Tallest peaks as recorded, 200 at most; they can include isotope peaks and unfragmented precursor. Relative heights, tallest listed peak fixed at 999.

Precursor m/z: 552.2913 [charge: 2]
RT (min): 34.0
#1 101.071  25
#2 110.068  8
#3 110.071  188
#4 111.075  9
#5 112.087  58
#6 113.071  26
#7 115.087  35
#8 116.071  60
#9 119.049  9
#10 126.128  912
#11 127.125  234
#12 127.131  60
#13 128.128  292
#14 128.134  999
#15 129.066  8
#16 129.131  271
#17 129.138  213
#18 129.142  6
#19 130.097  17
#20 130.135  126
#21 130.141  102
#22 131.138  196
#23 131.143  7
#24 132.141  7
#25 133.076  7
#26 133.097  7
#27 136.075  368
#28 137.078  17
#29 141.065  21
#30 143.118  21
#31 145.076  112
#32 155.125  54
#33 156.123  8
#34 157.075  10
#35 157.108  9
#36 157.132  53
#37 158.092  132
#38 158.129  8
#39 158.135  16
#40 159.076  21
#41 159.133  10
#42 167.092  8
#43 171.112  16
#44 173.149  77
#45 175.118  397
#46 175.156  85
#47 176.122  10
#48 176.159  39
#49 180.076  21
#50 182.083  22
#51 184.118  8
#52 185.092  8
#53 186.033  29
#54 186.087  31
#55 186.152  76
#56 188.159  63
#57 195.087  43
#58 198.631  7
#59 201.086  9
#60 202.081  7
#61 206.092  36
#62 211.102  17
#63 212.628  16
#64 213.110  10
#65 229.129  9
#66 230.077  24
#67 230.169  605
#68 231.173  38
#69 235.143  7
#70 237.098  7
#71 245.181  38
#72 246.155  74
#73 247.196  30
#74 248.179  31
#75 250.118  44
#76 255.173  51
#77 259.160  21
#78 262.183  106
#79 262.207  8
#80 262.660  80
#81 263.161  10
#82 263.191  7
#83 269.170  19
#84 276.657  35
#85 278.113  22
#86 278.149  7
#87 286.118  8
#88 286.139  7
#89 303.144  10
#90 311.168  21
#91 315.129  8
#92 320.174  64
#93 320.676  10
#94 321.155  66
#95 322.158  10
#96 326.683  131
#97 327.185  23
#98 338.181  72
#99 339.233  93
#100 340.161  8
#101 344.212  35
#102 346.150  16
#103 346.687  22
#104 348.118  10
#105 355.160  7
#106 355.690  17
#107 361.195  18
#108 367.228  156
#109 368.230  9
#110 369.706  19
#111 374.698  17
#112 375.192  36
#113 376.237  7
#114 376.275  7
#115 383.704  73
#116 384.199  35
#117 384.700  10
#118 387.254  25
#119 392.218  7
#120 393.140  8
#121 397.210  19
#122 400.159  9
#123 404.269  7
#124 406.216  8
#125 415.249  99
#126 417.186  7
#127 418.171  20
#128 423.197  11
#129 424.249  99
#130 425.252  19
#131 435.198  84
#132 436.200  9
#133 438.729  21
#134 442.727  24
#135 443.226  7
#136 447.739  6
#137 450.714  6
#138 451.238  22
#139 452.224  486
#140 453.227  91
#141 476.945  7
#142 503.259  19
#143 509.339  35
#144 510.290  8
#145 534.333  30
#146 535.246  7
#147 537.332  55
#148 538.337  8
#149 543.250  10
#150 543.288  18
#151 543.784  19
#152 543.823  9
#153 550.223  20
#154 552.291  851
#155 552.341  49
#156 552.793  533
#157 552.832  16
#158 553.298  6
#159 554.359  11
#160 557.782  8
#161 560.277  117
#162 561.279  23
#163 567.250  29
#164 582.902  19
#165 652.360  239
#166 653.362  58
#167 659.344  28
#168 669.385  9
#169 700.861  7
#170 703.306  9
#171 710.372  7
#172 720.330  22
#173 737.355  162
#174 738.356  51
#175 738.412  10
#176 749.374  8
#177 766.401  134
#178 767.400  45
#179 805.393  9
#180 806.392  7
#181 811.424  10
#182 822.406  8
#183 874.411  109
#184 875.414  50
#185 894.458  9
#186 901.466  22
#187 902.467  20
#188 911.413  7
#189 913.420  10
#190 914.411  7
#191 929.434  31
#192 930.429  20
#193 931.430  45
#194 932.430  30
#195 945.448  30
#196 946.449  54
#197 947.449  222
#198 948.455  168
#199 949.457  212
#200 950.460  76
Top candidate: [TMT6plex]-HGLDNYR (high, 99%)
Molecular formula: C45[13C]4H75N14[15N]O14
Bond coverage: 6 of 6
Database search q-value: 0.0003
From protein: Lysozyme C (LYZ, P00698)
Protein positions: 33-39
Precursor neutral mass: 1102.568 Da
Identified fragments: y1+ = 175.118; y2+ = 338.181; y3+ = 452.224; y4+ = 567.250; y6+ = 737.355; b1+ = 367.228; b2+ = 424.249; b3+ = 537.332; b4+ = 652.360; b4++ = 326.683; b5+ = 766.401; b5++ = 383.704; y1-H2O+ = 157.108; y1-NH3+ = 158.092; y2-NH3+ = 321.155; y3-NH3+ = 435.198; y4-NH3+ = 550.223; y6-NH3+ = 720.330; b5-NH3+ = 749.374; b5-H2O++ = 374.698; b5-NH3++ = 375.192; a1+ = 339.233; a3+ = 509.339; a5+ = 738.412; prec-H2O++ = 543.288; prec++ = 552.291; int(GL-CO) = 143.118; int(GL) = 171.112; int(DN-CO) = 202.081; int(DN) = 230.077; int(NY-CO) = 250.118; int(NY) = 278.113; int(GLD) = 286.139; int(DNY) = 393.140; Imm-H = 110.071; Imm-R-NH3 = 112.087; Imm-Y = 136.075; tag ion = 230.169; tag reporter = 126.128; tag reporter = 127.125; tag reporter = 127.131; tag reporter = 128.128; tag reporter = 128.134; tag reporter = 129.131; tag reporter = 129.138; tag reporter = 129.142; tag reporter = 130.135; tag reporter = 130.141; tag reporter = 131.138; tag reporter = 131.143; Imm-H isotope = 111.075; tag reporter isotope = 132.141; Imm-Y isotope = 137.078; y1+ isotope = 176.122; tag ion isotope = 231.173; y2-NH3+ isotope = 322.158; b4++ isotope = 327.185; b1+ isotope = 368.230; b2+ isotope = 425.252; y3-NH3+ isotope = 436.200; y3+ isotope = 453.227; b3+ isotope = 538.337; prec-H2O++ isotope = 543.784; prec++ isotope = 552.793; prec++ 2nd isotope = 553.298; b4+ isotope = 653.362; y6+ isotope = 738.356; b5+ isotope = 767.400

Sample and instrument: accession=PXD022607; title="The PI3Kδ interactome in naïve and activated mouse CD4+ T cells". Biological source: Mus musculus. Conditions of this sample: material: CD4+ T cell blasts; extract: streptavidin affinity purification; mixed: p110δ-AviTag vs control pull-down, unstimulated vs TCR-stimulated. Peptides were produced with trypsin as the protease. Instrument: Q Exactive Plus (fragmentation by HCD).